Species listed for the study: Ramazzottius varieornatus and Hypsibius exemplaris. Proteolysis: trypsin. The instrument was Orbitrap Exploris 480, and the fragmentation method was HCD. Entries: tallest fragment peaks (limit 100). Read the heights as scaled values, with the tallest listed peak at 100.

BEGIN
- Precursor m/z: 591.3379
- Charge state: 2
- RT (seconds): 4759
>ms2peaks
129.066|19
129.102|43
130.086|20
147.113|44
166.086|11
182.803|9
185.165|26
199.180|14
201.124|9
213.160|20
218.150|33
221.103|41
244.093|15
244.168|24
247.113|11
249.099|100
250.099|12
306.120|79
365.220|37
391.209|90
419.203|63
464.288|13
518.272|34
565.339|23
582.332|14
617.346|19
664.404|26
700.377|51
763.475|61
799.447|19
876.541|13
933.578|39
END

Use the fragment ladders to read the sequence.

The precursor at m/z 591.3379 with charge 2+ has a neutral mass of 1180.661 Da.

y ions in order from the C-terminus, measured from water plus a proton (19.018):
y1 147.113: +128.095 = K
y2 218.150: +71.037 = A
y3 365.220: +147.070 = F
y4 464.288: +99.068 = V
y5 565.339: +101.051 = T
y6 664.404: +99.065 = V
y7 763.475: +99.071 = V
y9 933.578: +170.103 = possibly A + V, or G + L/I (order not shown)
Taking the last y ion from MH+ leaves 248.09 = possibly M(+15.99) + T (order not shown)

b series, N-terminal end first, starting from the mass of a proton (1.007):
b2 249.099: +248.092 = possibly M(+15.99) + T (order not shown)
b3 306.120: +57.021 = G
b4 419.203: +113.083 = L/I
b5 518.272: +99.069 = V
b6 617.346: +99.074 = V

What the steps support is [248.092 Da]GLVVTVFAK; they leave the rest open. Any L could be I.

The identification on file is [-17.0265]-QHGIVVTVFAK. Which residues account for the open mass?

- [-17.0265]-QH: calculated 248.091, observed 248.092
The peptide's calculated mass is 1180.660 Da.

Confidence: 99%
Interpreted peaks: 147.113 (y1 +K), 218.150 (y2 +A), 365.220 (y3 +F), 464.288 (y4 +V), 565.339 (y5 +T), 664.404 (y6 +V), 763.475 (y7 +V), 933.578 (y9 +GI), 249.099 (b2 +[-17.0265]-QH), 306.120 (b3 +G), 419.203 (b4 +I), 518.272 (b5 +V), 617.346 (b6 +V), 129.102 (y1-H2O), 130.086 (y1-NH3), 201.124 (y2-NH3), 700.377 (b7-H2O), 799.447 (b8-H2O), 221.103 (a2), 391.209 (a4), 582.332 (p-H2O++), 185.165 (internal IV-CO), 213.160 (internal IV)